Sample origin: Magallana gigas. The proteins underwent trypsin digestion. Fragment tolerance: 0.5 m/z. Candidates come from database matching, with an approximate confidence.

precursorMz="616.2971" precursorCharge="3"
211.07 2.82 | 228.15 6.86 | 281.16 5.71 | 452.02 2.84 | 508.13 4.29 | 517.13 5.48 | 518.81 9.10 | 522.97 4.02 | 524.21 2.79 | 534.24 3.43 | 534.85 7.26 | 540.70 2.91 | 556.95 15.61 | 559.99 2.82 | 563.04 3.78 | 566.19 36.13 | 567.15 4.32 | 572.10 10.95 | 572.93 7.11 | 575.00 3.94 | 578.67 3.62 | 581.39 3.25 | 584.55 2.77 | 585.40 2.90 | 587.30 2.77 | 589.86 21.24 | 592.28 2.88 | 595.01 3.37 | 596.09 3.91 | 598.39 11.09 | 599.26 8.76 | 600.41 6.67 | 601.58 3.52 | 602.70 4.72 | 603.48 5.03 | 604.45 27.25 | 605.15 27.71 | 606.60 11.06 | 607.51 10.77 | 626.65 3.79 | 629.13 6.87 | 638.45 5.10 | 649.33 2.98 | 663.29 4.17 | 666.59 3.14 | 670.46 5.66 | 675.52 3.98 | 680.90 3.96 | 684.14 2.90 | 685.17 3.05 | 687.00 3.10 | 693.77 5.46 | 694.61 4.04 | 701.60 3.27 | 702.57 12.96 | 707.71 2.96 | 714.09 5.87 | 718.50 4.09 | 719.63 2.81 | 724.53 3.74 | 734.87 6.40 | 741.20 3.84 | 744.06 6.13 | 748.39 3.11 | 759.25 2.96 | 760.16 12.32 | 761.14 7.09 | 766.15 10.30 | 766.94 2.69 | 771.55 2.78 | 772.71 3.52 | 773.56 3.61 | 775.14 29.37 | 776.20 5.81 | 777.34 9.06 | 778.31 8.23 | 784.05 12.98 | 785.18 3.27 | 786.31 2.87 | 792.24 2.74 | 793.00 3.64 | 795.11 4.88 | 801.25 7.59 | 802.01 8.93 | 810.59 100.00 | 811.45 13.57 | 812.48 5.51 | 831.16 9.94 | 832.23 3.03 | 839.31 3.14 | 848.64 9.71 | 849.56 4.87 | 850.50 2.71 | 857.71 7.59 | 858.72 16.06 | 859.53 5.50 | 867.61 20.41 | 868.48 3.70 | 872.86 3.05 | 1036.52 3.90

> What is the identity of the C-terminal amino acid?
That is aspartate (D).

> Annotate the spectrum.
281.16 [y2] | 556.95 [y9^2] | 702.57 [y11^2] | 760.16 [y12^2] | 810.59 [y13^2] | 867.61 [y14^2] | 228.15 [b2] | 784.05 [b13^2] | 775.14 [b13-H2O^2] | 848.64 [b14-H2O^2] | 566.19 [b14-H2O^3] | 572.10 [b5 or b14^3]

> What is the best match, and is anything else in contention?
LNTDQYPLHFHSLFD - 0.99

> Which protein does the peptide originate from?
NADH dehydrogenase [ubiquinone] 1 alpha subcomplex subunit 8 (CGI_10012428, K1RNS1), residues 122 to 136.

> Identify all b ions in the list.
b2 and b13.

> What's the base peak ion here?
m/z 810.59 is identified as y13^2, representing the last 13 residues (TDQYPLHFHSLFD), charge 2+.